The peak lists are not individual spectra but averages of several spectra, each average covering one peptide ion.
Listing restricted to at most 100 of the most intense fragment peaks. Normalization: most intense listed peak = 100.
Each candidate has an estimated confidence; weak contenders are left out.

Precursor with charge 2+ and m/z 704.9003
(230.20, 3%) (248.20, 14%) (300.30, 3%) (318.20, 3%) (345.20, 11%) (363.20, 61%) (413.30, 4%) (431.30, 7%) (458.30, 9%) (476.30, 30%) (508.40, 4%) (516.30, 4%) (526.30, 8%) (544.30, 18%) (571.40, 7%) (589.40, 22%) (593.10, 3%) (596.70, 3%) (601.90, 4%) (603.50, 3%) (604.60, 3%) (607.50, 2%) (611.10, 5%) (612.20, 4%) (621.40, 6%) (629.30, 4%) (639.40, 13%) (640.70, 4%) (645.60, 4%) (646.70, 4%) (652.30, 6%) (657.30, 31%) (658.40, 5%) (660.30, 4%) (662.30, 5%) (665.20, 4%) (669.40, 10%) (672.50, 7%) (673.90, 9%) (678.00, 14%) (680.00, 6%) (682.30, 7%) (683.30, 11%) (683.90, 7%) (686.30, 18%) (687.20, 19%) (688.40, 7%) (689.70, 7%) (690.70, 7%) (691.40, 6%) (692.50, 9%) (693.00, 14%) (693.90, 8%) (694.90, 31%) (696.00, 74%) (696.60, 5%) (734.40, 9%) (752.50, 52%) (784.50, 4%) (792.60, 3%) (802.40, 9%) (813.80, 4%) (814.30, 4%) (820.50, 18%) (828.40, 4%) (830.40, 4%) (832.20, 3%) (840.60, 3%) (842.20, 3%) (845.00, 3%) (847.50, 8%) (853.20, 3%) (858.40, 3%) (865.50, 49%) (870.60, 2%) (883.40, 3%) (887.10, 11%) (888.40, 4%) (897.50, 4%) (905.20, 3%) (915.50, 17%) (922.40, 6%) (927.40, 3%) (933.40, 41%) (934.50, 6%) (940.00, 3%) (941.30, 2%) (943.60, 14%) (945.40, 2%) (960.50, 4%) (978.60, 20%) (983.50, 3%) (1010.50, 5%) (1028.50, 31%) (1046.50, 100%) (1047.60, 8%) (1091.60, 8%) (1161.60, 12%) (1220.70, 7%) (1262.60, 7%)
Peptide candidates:
- TSELILYLLDTK [confident]
Monoisotopic mass: 1407.7861 Da; Source protein: Probable mannosyl-oligosaccharide glucosidase (SPAC6G10.09, O14255); Organism: Schizosaccharomyces pombe; Stretches of unproven order: T1-S2
Peak annotations:
- y2+, 248.20
- y3+, 363.20
- y4+, 476.30
- y5+, 589.40
- y6+, 752.50
- y7+, 865.50
- y8+, 978.60
- y9+, 1091.60
- y10+, 1220.70
- b3+, 318.20
- b4+, 431.30
- b5+, 544.30
- b6+, 657.30
- b7+, 820.50
- b8+, 933.40
- b9+, 1046.50
- b10+, 1161.60
- b11+, 1262.60
- y2-H2O+, 230.20
- y3-H2O+, 345.20
- y4-H2O+, 458.30
- y5-H2O+, 571.40
- y6-H2O+, 734.40
- y7-H2O+, 847.50
- y8-H2O+, 960.50
- b4-H2O+, 413.30
- b5-H2O+, 526.30
- b6-H2O+, 639.40
- b7-H2O+, 802.40
- b8-H2O+, 915.50
- a5+, 516.30
- precursor-H2O++, 696.00
- b6+ isotope, 658.40
- b8+ isotope, 934.50
- b9+ isotope, 1047.60

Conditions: This one is from Schizosaccharomyces pombe. Method used for fragmentation: CID. The fragment scans are low resolution (about ±0.5 m/z).